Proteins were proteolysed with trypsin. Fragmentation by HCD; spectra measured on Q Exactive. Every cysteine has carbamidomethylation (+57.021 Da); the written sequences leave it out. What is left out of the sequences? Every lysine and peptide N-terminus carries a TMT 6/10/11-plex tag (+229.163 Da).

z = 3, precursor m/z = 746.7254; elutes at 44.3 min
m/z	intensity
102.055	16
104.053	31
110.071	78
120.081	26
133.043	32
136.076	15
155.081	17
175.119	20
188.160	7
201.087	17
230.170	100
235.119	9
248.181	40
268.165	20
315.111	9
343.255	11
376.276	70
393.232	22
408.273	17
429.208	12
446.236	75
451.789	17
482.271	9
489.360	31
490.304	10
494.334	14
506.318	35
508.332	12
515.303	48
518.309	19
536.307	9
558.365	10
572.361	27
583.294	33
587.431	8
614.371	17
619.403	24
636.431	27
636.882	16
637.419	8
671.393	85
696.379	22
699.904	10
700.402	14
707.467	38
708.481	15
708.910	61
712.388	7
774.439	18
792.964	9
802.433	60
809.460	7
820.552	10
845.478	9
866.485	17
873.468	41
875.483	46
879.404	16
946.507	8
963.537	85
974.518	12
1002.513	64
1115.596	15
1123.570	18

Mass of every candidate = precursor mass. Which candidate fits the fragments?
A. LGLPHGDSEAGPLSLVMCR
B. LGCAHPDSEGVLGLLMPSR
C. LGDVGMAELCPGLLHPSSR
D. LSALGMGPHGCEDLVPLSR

Result: C, LGDVGMAELCPGLLHPSSR.

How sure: 99%
Annotated peaks: imm E (102.06); imm M (104.05); imm H (110.07); imm C(cam) (133.04); internal PG (155.08); y1 (175.12); internal AE (201.09); whole tag (230.17); internal HP (235.12); internal PGL (268.17); internal CPG (315.11); b1 (343.26); y4-NH3 (429.21); y4 (446.24); y9++ (482.27); b3 (515.30); internal PGLLH (518.31); y5 (583.29); b4 (614.37); b5 (671.39); y6 (696.38); a6 (774.44); b6 (802.43); y7 (809.46); a7 (845.48); y8 (866.49); b7 (873.47); y9-NH3 (946.51); y9 (963.54); a8 (974.52); b8 (1002.51); b9 (1115.60); y10 (1123.57)